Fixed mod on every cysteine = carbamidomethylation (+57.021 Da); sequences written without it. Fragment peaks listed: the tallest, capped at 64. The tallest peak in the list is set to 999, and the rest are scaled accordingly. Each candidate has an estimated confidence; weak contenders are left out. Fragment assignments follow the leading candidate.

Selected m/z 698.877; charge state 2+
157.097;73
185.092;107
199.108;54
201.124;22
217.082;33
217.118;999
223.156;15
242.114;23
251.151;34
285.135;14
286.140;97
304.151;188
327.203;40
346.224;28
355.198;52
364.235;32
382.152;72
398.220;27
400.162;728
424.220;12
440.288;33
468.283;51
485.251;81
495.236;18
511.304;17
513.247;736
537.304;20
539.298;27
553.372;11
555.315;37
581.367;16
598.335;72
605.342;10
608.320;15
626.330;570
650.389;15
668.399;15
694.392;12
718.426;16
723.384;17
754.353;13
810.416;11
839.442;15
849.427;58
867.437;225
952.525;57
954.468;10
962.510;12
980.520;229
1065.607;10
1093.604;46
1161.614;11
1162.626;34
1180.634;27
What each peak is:
int. PS-CO 157.097
int. PS 185.092
y2-H2O 199.108
int. IS 201.124
y2 217.118
int. HI-CO 223.156
int. PSG 242.114
int. HI 251.151
int. FH 285.135
y3-H2O 286.140
y3 304.151
int. LPSG 355.198
int. HIL 364.235
b3-H2O 382.152
int. FHI 398.220
b3 400.162
int. PSGII 468.283
a4 485.251
b4-H2O 495.236
int. FHIL 511.304
b4 513.247
int. PSGIIS 555.315
a5 598.335
b5-H2O 608.320
b5 626.330
b6 723.384
b7 810.416
a8 839.442
b8-H2O 849.427
b8 867.437
a9 952.525
b9-H2O 962.510
b9 980.520
a10 1065.607
b10 1093.604
b11-H2O 1162.626
b11 1180.634
Plausible peptides:
#1 DFHILPSGIISPT (99%)
Modified residues: none; Formula: C65H101N15O19; Bonds covered: 9 of 12; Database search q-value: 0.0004; Source protein: Adenylosuccinate synthetase (adss-1, P91134); Location: 81-93; Species: Caenorhabditis elegans; Measured neutral mass: 1395.739 Da; Specificity: one end was not made by the enzyme; Stretches of unproven order: D1-H3, P12-T13

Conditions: Sample origin: Caenorhabditis elegans. The sample: strain: syp-4::ha(ie29); gfp::cosa-1(meIs8); genotype: HA-tagged SYP-4, GFP-tagged COSA-1; material: meiotic nuclei from germline; time: young adult (48 hours after L1); medium: peptone-enriched nematode growth medium with E. coli OP50; treatment: bait: anti-HA antibody (SYP-4::HA); extract: anti-HA immunoprecipitation, in-gel digestion. The sample was digested using chymotrypsin.